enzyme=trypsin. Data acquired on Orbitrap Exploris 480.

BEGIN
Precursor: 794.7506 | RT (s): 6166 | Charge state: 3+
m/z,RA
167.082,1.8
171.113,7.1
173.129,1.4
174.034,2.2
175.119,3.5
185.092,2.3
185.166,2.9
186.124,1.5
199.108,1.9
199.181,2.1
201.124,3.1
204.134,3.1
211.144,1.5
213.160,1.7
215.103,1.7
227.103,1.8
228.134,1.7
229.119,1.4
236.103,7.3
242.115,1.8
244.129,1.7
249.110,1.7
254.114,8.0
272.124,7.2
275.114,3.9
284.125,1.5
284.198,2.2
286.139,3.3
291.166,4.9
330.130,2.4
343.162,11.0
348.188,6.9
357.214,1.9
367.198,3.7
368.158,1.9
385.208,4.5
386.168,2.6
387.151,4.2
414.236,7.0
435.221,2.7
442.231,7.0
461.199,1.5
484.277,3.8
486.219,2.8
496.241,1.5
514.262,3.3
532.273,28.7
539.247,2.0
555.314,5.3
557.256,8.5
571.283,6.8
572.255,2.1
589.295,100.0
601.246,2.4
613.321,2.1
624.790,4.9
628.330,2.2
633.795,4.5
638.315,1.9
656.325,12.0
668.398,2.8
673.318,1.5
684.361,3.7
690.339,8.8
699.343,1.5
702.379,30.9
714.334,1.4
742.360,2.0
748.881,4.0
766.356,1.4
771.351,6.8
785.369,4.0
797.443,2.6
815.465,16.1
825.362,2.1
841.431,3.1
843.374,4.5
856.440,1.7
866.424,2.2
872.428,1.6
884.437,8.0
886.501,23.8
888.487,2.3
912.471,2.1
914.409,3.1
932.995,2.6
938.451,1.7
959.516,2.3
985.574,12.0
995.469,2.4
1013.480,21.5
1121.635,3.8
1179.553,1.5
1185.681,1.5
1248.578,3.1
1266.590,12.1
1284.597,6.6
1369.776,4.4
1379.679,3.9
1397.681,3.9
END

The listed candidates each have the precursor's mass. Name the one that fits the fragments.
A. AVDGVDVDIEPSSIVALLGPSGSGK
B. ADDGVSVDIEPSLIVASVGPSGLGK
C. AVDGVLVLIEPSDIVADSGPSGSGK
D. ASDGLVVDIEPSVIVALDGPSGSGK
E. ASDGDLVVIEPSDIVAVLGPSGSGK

Candidate A, AVDGVDVDIEPSSIVALLGPSGSGK. In terms of matched b and y ions, the counts are 23 for A, 1 for B, 11 for C, 6 for D and 7 for E.

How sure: firm, 99%
Ion assignments:
167.082,internal PS-H2O
171.113,b2
173.129,internal SI-CO
185.092,internal PS
185.166,internal IV-CO
186.124,y2-H2O
199.108,internal EP-CO
201.124,internal SI
204.134,y2
213.160,internal IV
215.103,internal VD
227.103,internal EP
229.119,internal DI
242.115,internal GPS
272.124,internal VDG
284.198,internal IVA
286.139,b3
291.166,y3
330.130,internal DVD
343.162,b4
348.188,y4
385.208,internal PSSI
386.168,internal PSGSG
387.151,internal DGVD
414.236,a5
435.221,y5
442.231,b5
484.277,internal PSSIV
514.262,y6-H2O
532.273,y6
539.247,b6-H2O
555.314,internal PSSIVA
557.256,b6
571.283,y7-H2O
589.295,y7
628.330,a7
638.315,b7-H2O
656.325,b7
702.379,y8
771.351,b8
815.465,y9
856.440,a9
866.424,b9-H2O
884.437,b9
886.501,y10
985.574,y11
995.469,b10-H2O
1013.480,b10
1179.553,b12-H2O
1185.681,y13
1266.590,b13-H2O
1284.597,b13
1369.776,y15
1379.679,b14-H2O
1397.681,b14